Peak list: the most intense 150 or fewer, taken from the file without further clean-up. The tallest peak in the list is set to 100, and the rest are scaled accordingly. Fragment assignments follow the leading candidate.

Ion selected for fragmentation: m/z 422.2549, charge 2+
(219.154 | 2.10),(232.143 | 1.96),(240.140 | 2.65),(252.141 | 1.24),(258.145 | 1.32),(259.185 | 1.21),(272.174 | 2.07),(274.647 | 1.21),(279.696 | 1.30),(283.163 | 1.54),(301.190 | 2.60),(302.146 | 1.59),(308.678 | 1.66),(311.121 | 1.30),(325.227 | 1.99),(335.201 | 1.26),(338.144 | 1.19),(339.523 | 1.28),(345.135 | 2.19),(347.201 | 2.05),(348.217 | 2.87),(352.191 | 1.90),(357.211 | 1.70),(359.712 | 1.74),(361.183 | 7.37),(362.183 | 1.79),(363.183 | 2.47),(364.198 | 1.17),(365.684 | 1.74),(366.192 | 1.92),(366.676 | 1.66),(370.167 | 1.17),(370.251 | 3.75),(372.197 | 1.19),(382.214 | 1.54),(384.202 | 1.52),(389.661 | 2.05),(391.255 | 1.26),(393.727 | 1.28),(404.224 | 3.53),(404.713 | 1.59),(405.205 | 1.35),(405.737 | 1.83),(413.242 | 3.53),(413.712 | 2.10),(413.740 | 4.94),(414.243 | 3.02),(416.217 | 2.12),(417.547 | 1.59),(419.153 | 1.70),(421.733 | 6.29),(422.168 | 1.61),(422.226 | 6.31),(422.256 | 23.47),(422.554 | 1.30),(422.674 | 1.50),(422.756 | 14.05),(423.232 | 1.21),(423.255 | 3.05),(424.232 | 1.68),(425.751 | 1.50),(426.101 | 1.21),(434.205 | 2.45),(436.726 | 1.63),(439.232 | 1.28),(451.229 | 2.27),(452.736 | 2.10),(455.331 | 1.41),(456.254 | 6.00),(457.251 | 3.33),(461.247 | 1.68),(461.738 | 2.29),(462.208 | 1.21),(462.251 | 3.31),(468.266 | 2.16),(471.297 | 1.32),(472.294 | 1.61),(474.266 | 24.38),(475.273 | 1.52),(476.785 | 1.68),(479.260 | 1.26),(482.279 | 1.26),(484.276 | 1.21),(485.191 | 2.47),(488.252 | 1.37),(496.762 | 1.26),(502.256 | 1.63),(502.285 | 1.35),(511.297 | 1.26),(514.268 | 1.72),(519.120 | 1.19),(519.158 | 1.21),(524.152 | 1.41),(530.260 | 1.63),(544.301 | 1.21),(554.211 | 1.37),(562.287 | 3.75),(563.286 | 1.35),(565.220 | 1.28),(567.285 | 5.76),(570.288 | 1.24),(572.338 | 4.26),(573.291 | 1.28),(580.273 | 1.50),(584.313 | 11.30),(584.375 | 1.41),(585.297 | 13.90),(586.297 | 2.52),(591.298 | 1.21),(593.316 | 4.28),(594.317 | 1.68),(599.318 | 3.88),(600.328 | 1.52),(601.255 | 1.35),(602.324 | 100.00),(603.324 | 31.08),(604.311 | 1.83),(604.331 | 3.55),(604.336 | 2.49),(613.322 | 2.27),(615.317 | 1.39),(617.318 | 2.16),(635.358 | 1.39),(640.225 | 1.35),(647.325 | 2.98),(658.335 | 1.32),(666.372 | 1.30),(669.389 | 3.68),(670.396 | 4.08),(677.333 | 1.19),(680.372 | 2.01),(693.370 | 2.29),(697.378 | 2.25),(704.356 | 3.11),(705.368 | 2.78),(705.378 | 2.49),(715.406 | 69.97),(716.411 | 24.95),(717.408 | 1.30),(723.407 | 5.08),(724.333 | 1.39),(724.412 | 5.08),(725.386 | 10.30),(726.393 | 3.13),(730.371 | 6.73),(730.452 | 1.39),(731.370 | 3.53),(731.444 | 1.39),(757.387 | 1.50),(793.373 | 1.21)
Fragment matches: 232.14 (y2); 335.20 (b6^2); 361.18 (y3); 362.18 (y3+i); 370.25 (b3); 413.24 (precursor-H2O^2); 413.74 (precursor-NH3^2); 414.24 (precursor-NH3^2+i); 422.26 (precursor^2); 422.76 (precursor^2+i); 423.26 (precursor^2+2i); 456.25 (y4-H2O); 474.27 (y4); 475.27 (y4+i); 484.28 (internal-IQIE); 584.31 (y5-H2O); 585.30 (y5-NH3); 586.30 (y5-NH3+i); 602.32 (y5); 603.32 (y5+i); 604.33 (y5+2i); 669.39 (b6); 715.41 (y6); 716.41 (y6+i); 717.41 (y6+2i)
Ranked matches:
  KIQIEGR (prob. 0.98)
Modifications: none
Molecular formula: C36H66N12O11
Theoretical neutral mass: 842.4974 Da
Share of listed intensity explained: 58%
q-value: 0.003

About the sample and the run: The sample was sourced from Flavobacterium sp. F52. Recorded for this sample: material: whole cells; medium: minimal A medium with glucose. Proteins were cut into peptides with trypsin. The measurements were made on Orbitrap Fusion.